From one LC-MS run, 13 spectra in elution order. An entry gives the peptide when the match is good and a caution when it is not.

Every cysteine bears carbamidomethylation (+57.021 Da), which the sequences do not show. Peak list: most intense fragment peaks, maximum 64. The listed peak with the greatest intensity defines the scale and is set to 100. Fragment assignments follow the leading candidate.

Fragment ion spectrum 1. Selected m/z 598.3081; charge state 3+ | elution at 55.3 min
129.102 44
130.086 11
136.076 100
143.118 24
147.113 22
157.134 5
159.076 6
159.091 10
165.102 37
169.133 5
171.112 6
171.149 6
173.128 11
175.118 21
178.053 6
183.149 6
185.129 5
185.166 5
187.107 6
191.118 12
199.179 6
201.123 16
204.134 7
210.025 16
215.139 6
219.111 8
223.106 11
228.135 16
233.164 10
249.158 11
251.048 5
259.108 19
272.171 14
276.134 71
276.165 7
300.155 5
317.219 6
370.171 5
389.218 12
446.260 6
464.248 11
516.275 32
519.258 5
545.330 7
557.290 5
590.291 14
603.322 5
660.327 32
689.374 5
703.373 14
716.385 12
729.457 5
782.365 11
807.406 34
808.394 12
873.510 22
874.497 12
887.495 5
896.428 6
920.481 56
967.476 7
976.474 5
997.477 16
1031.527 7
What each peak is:
- 136.076: imm. Y
- 143.118: a2
- 175.118: y1
- 703.373: y6
- 590.291: y5
- 276.165: y2
- 171.112: b2
- 519.258: y4
- 887.495: y8
- 976.474: b9
Interpretation: AVDAEKYQALLANETR selected as M+1
Confidence: 0.70
Next best: AVDAEKYQ(+0.98)ALLANETR, probability 0.15; another sequence or form, probability 0.15
Precursor neutral mass: 1791.902 Da (M+1 peak)

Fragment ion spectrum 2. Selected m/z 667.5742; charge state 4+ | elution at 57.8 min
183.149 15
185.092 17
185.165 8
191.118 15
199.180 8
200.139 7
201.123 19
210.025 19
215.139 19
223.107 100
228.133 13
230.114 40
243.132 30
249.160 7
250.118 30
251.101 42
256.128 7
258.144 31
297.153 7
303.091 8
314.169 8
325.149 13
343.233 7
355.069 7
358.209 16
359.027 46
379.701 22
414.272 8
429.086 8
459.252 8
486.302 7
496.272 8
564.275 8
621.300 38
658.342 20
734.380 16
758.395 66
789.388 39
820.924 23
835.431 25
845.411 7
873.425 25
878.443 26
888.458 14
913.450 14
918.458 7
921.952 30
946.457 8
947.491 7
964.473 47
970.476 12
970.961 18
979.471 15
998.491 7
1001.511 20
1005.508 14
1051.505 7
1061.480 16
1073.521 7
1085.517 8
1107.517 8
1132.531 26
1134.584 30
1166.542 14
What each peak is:
- 223.107: a2
- 758.395: y6
- 251.101: b2
- 921.952: y16++
- 878.443: y15++
- 873.425: y7
- 820.924: y14++
- 379.701: y6++
- 1001.511: y8
- 913.450: y16-NH3++
- 970.476: y17-NH3++
- 314.169: int. LEA
- 946.457: b17-H2O++
- 564.275: b5
Interpretation: SYLEAFNSN(+0.98)GNNLQLKDPTCRPK
Confidence: 0.85
Next best: another sequence or form, probability 0.15
Calculated monoisotopic mass: 2666.2759 Da | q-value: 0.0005 | Precursor neutral mass: 2666.268 Da | Order not fixed by the main ion series: S1-Y2, L3-A5, F6-N7, G10-L15, P18-K23

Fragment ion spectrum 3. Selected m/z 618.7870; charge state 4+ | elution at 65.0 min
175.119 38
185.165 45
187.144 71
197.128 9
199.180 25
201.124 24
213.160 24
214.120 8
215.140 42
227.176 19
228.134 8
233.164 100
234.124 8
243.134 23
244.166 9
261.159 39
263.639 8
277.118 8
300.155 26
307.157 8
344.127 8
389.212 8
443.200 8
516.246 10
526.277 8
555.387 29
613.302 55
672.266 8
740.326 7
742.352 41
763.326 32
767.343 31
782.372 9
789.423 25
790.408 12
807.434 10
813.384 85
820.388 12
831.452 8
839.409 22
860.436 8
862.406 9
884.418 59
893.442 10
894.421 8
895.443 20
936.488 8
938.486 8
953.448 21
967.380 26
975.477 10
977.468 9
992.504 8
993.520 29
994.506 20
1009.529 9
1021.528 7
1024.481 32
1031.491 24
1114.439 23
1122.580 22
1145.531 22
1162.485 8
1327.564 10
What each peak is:
- 233.164: a2
- 813.384: y7
- 884.418: y8
- 613.302: y5
- 742.352: y6
- 261.159: b2
- 175.119: y1
- 767.343: b6-H2O
- 1031.491: y9
- 1145.531: y10
- 516.246: y9++
- 263.639: y4++
- 526.277: y4
- 307.157: y5++
- 389.212: y3
- 344.127: int. PDM
Interpretation: LFEEEHPDMVVNFAAESHVDR selected as M+1
Confidence: 0.98
Calculated monoisotopic mass: 2470.1223 Da | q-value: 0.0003 | Precursor neutral mass: 2471.119 Da (M+1 peak) | Order not fixed by the main ion series: L1-F2, E3-V11, V19-D20

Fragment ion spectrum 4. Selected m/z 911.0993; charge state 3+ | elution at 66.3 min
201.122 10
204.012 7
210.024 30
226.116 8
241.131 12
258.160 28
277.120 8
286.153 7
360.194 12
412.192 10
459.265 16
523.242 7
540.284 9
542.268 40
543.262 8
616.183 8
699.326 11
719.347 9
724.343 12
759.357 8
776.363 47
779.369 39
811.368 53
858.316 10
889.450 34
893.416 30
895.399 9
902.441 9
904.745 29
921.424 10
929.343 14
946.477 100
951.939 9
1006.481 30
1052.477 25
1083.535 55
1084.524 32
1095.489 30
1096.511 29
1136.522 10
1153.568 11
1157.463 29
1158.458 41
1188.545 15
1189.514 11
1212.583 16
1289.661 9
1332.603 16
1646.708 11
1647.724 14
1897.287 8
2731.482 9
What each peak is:
- 946.477: y9
- 1083.535: y10
- 811.368: b8-NH3
- 776.363: y7
- 542.268: y10++
- 889.450: y8
- 1095.489: y20++
- 904.745: precursor-NH3+++
- 459.265: y4
- 1212.583: y11
- 1332.603: b12
- 1188.545: y21++
- 1647.724: b15 13C
- 360.194: y3
- 724.343: b7-NH3
- 699.326: y13++
- 1646.708: b15
- 201.122: int. SL
- 719.347: y6
- 540.284: b5
- 759.357: b14++
- 226.116: int. GPA
- 286.153: y2-NH3
Interpretation: KGPAWSNSLFEDNAEHGLGMEVGQR selected as M+2
Confidence: 0.90
Calculated monoisotopic mass: 2728.2664 Da | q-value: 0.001 | Precursor neutral mass: 2730.276 Da (M+2 peak) | Order not fixed by the main ion series: K1-A4, S6-D12, N13-A14, M20-E21, G23-R25

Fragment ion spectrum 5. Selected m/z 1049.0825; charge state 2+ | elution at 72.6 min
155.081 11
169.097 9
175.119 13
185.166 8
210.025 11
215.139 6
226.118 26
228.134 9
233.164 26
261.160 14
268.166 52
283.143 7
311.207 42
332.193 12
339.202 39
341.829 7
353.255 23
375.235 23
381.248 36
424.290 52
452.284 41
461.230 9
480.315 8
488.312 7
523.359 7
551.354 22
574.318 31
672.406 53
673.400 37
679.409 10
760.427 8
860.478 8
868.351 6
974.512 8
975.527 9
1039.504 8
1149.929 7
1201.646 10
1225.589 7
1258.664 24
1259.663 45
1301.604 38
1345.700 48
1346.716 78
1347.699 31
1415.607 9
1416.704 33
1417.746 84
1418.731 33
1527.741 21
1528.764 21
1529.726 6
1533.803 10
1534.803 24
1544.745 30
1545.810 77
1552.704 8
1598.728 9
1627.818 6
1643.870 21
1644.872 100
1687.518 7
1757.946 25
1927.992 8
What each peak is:
- 1644.872: y17 13C
- 672.406: y6
- 424.290: a5
- 268.166: int. PGL
- 1345.700: y14
- 1259.663: y13 13C
- 311.207: a4
- 452.284: b5
- 339.202: b4
- 381.248: int. PGLI
- 226.118: b3
- 1258.664: y13
- 375.235: y3
- 551.354: b6
- 1643.870: y17
- 175.119: y1
- 679.409: b7
- 1201.646: y12
- 228.134: int. GGI
- 169.097: b2
- 480.315: int. PGLIV
- 974.512: y9
- 860.478: y8
- 523.359: a6
- 488.312: y4
Interpretation: APGLIVQASGGGINSTPSISIR selected as M+2
Confidence: 0.98
Calculated monoisotopic mass: 2094.1433 Da | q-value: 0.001 | Precursor neutral mass: 2096.150 Da (M+2 peak) | Order not fixed by the main ion series: A1-P2, G11-I13, S15-T16, P17-S18, S20-I21

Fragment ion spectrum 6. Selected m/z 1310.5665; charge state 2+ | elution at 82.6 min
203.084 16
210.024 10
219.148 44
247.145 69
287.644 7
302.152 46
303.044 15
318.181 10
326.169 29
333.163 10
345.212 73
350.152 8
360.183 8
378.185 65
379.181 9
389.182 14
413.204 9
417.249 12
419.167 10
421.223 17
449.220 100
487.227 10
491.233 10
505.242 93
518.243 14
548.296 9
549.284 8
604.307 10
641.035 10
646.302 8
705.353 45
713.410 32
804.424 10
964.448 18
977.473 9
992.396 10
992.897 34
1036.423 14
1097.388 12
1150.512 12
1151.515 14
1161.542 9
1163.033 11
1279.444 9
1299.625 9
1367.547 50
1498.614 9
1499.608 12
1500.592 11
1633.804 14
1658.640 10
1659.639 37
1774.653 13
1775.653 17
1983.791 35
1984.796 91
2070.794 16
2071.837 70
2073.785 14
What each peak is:
- 449.220: b4
- 505.242: y4
- 1984.796: y17 13C
- 345.212: y3
- 247.145: b2
- 378.185: b3
- 302.152: int. VMA
- 705.353: y6
- 219.148: a2
- 1659.639: y14 13C
- 1983.791: y17
- 992.897: y17++ 13C
- 326.169: int. PLD
- 964.448: y8
- 421.223: a4
- 203.084: int. MA
- 1151.515: y10 13C
- 389.182: int. MAVS
- 1150.512: y10
- 1499.608: y13 13C
- 804.424: y7
- 487.227: y4-H2O
- 1658.640: y14
- 604.307: y5
- 992.396: y17++
- 1498.614: y13
- 413.204: int. SPLD
- 548.296: b5
Interpretation: FVMAVSPLDCMGCGECVTVCPTK selected as M+2
Confidence: 0.99
Calculated monoisotopic mass: 2617.1177 Da | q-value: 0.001 | Precursor neutral mass: 2619.118 Da (M+2 peak) | Order not fixed by the main ion series: F1-V2, P7-D9, M11-C13, G14-E15, P21-K23

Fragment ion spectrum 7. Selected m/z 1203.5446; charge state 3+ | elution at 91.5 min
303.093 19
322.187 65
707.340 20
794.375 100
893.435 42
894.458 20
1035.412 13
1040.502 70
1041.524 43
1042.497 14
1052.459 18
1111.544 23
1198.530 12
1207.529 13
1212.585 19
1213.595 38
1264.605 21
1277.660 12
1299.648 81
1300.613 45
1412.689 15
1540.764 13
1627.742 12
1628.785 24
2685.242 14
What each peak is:
- 794.375: y7
- 1299.648: y12
- 1040.502: y9
- 322.187: y2
- 893.435: y8
- 1213.595: y11 13C
- 1111.544: y10
- 707.340: y6
- 1212.585: y11
- 1052.459: b10
- 1412.689: y13
- 1035.412: b10-NH3
- 1540.764: y14
Interpretation: SGYNSTNTQVGM(+15.99)GMENYQSQLSTAFVSGNVDFR selected as M+3
Confidence: 0.45
Next best: SGYNSTNTQVGMGM(+15.99)ENYQSQLSTAFVSGNVDFR selected as M+3, probability 0.40; another sequence or form, probability 0.15
Precursor neutral mass: 3607.612 Da (M+3 peak)

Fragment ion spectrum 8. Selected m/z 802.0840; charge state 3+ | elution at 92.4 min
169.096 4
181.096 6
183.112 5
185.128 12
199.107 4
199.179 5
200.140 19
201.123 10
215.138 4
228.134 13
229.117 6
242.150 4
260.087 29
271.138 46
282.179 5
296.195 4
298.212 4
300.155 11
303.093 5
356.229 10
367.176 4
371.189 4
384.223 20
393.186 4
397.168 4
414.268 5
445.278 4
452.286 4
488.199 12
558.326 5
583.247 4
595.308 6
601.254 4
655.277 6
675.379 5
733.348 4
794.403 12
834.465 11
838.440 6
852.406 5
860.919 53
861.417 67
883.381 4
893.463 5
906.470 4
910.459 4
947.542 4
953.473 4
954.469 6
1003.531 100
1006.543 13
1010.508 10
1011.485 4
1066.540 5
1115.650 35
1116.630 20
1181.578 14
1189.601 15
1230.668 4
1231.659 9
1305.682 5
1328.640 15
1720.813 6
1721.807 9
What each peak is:
- 861.417: y16++ 13C
- 860.919: y16++
- 271.138: b3
- 384.223: b4
- 1328.640: y12
- 1181.578: y11
- 1010.508: y19++
- 356.229: a4
- 1721.807: y16 13C
- 954.469: y9 13C
- 838.440: y8
- 1720.813: y16
- 655.277: int. PGTHFD
- 852.406: y16-NH3++
- 414.268: y4
- 675.379: y7
- 1066.540: y10
- 733.348: y13++
- 910.459: y17++
- 953.473: y9
- 393.186: int. PGTH
Interpretation: GVNLISVPGTHFDLDYFGGPGIK selected as M+1
Confidence: 0.99
Calculated monoisotopic mass: 2402.2270 Da | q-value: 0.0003 | Precursor neutral mass: 2403.230 Da (M+1 peak) | Order not fixed by the main ion series: G1-N3, I5-S6, P8-T10, F17-G19, P20-K23

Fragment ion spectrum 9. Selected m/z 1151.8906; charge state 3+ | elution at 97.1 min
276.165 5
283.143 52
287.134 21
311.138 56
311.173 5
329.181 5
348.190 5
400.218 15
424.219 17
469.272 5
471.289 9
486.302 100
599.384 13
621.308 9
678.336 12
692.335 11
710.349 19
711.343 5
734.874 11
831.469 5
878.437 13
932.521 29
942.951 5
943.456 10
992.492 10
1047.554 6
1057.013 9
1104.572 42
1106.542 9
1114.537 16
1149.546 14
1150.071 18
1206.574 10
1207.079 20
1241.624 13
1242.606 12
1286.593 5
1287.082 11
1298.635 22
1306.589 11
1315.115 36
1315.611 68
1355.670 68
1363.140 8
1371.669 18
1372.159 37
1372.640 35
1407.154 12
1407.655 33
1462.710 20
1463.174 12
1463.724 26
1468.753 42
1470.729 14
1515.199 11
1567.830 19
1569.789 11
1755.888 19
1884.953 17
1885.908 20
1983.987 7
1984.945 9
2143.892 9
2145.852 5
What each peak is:
- 486.302: y4
- 1315.611: y25++
- 1355.670: y13
- 311.138: b2
- 283.143: a2
- 1104.572: y10
- 1468.753: y14
- 1372.159: y26++
- 1407.655: y27++
- 932.521: y8
- 1298.635: y12
- 287.134: int. SQA
- 1462.710: y28-H2O++
- 1207.079: y23++
- 1567.830: y15
- 1755.888: y17
- 710.349: b6
- 1150.071: y22++
- 1884.953: y18
- 424.219: b3
- 1114.537: y21++
- 400.218: int. LSQA
- 1241.624: y11
- 599.384: y5
- 878.437: y17++
- 678.336: y13++
- 1463.174: y28-NH3++
- 1287.082: y24++
- 734.874: y14++
- 1515.199: y29++
- 1306.589: y25-H2O++
- 692.335: b6-H2O
- 943.456: y18++ 13C
- 992.492: y19++
- 1057.013: y20++
- 621.308: y11++
- 1363.140: y26-H2O++
- 1983.987: y19
- 1047.554: y9
- 329.181: int. LSQ
- 348.190: int. FLS
- 831.469: y7
- 469.272: y4-NH3
- 276.165: y2
- 942.951: y18++
Interpretation: YFLSQALGCNAN(+0.98)EVEGMVIGGHGDTTMIPLTR selected as M+1
Confidence: 0.50
Next best: YFLSQALGCN(+0.98)ANEVEGMVIGGHGDTTMIPLTR selected as M+1, probability 0.30; YFLSQALGCNANEVEGMVIGGHGDTTMIPLTR selected as M+2, probability 0.10
Precursor neutral mass: 3452.650 Da (M+1 peak)

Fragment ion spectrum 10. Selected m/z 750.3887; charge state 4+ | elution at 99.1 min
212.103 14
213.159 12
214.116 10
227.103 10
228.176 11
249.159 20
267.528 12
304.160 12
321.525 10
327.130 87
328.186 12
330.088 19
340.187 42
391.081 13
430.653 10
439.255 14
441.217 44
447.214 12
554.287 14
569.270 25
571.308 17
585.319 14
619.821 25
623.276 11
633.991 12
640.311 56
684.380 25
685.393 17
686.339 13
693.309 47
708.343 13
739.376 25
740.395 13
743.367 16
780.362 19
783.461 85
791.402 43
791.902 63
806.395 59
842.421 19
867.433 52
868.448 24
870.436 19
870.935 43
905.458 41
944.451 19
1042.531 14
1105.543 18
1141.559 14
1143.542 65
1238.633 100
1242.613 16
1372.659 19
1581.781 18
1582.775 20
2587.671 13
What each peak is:
- 1238.633: b11-H2O
- 327.130: int. PND
- 783.461: b7
- 1143.542: y9
- 791.902: y13++ 13C
- 640.311: y5
- 867.433: y7
- 441.217: y3
- 870.935: y15++ 13C
- 791.402: y13++
- 340.187: b3-NH3
- 739.376: y6
- 684.380: b6
- 619.821: b11-H2O++
- 569.270: y4
- 868.448: b16-H2O++
- 1582.775: y13 13C
- 870.436: y15++
- 1581.781: y13
- 1242.613: y10
- 585.319: b5
- 212.103: int. PN
- 686.339: y11++
- 304.160: y2
- 328.186: int. IDV
- 623.276: y5-NH3
Interpretation: LDKIDVVPNDFGTPLEVFEQVAQHER selected as M+3
Confidence: 0.90
Next best: LDKIDVVPN(+0.98)DFGTPLEVFEQVAQHER selected as M+2, probability 0.05
Calculated monoisotopic mass: 2994.5087 Da | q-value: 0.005 | Precursor neutral mass: 2997.526 Da (M+3 peak) | Order not fixed by the main ion series: L1-D5, P8-F11, G12-T13, P14-L15, F18-E19, E25-R26

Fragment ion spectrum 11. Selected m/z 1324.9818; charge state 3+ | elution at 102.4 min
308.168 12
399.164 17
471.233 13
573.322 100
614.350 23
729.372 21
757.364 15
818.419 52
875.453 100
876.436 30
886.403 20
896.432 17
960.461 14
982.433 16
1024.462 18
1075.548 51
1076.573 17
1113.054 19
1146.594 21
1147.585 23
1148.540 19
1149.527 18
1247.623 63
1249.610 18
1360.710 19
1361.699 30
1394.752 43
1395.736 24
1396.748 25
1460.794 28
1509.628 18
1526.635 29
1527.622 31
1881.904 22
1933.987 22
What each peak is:
- 573.322: y5
- 875.453: y9
- 1247.623: y13
- 818.419: y8
- 1075.548: y11
- 1526.635: b13
- 1146.594: y12
- 886.403: b8
- 1360.710: y14
- 1509.628: b13-NH3
- 399.164: int. PDW
- 757.364: b7
- 471.233: b4
- 308.168: b3
Interpretation: VAHYTANEFNYDTPDWLGDTTVVITASLGGSTPETVK selected as M+3
Confidence: 0.75
Next best: VAHYTANEFN(+0.98)YDTPDWLGDTTVVITASLGGSTPETVK selected as M+2, probability 0.15
Precursor neutral mass: 3971.924 Da (M+3 peak)

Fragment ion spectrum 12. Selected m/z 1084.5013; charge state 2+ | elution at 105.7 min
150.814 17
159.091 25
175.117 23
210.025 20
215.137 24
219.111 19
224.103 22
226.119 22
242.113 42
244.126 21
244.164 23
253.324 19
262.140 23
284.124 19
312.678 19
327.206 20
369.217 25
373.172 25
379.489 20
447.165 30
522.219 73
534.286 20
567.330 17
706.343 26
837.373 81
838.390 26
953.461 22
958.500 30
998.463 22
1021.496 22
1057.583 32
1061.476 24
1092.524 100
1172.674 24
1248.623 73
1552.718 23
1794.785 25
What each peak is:
- 1092.524: y10
- 837.373: y7
- 522.219: y4
- 1248.623: y12
- 242.113: b3-H2O
- 706.343: y6
- 373.172: y3-H2O
- 1794.785: y18
- 215.137: int. TL
- 262.140: y2
- 1021.496: y9
- 244.126: y2-H2O
Interpretation: GTTLGADDGMGVAAIMAIMEDK selected as M+1
Confidence: 0.90
Calculated monoisotopic mass: 2166.0007 Da | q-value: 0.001 | Precursor neutral mass: 2166.988 Da (M+1 peak) | Order not fixed by the main ion series: G1-L4, G5-M10, G11-V12, A14-I15, A17-I18, M19-E20, D21-K22

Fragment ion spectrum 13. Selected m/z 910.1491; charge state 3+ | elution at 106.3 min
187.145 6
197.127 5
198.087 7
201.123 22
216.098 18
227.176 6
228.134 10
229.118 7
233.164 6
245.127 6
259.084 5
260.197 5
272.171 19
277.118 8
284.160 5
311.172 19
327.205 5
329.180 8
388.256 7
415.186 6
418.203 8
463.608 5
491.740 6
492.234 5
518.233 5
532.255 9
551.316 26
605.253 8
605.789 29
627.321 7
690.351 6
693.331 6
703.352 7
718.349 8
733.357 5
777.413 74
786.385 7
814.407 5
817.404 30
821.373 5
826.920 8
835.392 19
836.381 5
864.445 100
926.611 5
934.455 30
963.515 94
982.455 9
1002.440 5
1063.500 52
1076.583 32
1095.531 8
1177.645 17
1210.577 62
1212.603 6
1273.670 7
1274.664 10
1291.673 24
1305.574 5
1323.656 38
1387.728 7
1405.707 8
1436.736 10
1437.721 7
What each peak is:
- 864.445: y8
- 963.515: y9
- 777.413: y7
- 1210.577: b11
- 1063.500: b10
- 1323.656: b12
- 1076.583: y10
- 817.404: b15-H2O++
- 934.455: b9
- 605.789: b11++
- 551.316: y5
- 1291.673: y12
- 201.123: a2
- 311.172: int. LNT-H2O
- 216.098: int. NT
- 1177.645: y11
- 1436.736: b13
- 228.134: int. LN
- 1274.664: y12-NH3
- 532.255: b10++
- 329.180: int. LNT
- 277.118: int. EF
- 198.087: int. NT-H2O
- 1387.728: y13-NH3
- 229.118: b2
- 1273.670: y12-H2O
- 388.256: y4
- 227.176: int. IL
- 693.331: b6
- 284.160: int. VSP
- 821.373: b8
- 260.197: y2
Interpretation: DIPEHTAGIEFILNTLVSPEYGAIK selected as M+1
Confidence: 0.99
Calculated monoisotopic mass: 2726.4167 Da | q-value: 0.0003 | Precursor neutral mass: 2727.425 Da (M+1 peak) | Order not fixed by the main ion series: D1-I2, P3-T6, A7-G8, P19-E20, G22-A23, I24-K25

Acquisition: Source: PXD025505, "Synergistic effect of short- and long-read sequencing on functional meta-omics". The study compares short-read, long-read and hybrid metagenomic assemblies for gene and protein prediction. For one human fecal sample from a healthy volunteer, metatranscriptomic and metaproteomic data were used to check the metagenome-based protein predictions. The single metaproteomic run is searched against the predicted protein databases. The sample: organism: human gut metagenome; material: feces; clinical group: healthy; extract: protein fraction from sequential DNA/RNA/protein extraction, in-gel tryptic digest. The proteins underwent trypsin digestion. Analysis was carried out on Q Exactive HF.